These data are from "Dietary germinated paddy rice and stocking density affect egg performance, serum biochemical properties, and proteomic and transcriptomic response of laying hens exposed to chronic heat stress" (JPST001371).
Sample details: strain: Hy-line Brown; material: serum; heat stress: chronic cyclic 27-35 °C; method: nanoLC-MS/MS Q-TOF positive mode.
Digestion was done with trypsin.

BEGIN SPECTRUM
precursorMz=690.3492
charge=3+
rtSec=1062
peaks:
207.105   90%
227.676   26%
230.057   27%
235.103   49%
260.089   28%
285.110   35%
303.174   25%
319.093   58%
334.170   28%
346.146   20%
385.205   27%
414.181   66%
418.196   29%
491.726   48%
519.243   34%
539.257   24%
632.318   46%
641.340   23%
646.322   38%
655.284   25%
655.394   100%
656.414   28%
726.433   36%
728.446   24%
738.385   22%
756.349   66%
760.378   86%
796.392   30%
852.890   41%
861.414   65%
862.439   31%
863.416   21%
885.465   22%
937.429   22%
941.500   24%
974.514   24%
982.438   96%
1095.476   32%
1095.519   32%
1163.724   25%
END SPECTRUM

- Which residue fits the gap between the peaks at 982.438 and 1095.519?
  The peaks are 113.081 apart, matching leucine or isoleucine (L/I) with residue mass 113.084.

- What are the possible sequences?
  - QTRPDASPELLTQLTDQR (prob. 99%)

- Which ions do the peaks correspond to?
  303.174 = y(2), 418.196 = y(3), 491.726 = b(9)^2+, 519.243 = y(4), 539.257 = b(10)-H2O^2+, 632.318 = y(5), 646.322 = b(12)-H2O^2+, 756.349 = b(7), 760.378 = y(6), 861.414 = y(7), 974.514 = y(8), 982.438 = b(9), 1095.519 = b(10)

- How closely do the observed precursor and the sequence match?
  Theoretical m/z = 690.3589, thus error = -14.1 ppm.

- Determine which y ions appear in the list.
  y2, y3, y4, y5, y6, y7 and y8.

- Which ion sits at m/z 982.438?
  Peak at m/z 982.438, assigned b(9): the first 9 residues (QTRPDASPE), charge 1+.

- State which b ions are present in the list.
  b7, b9 and b10.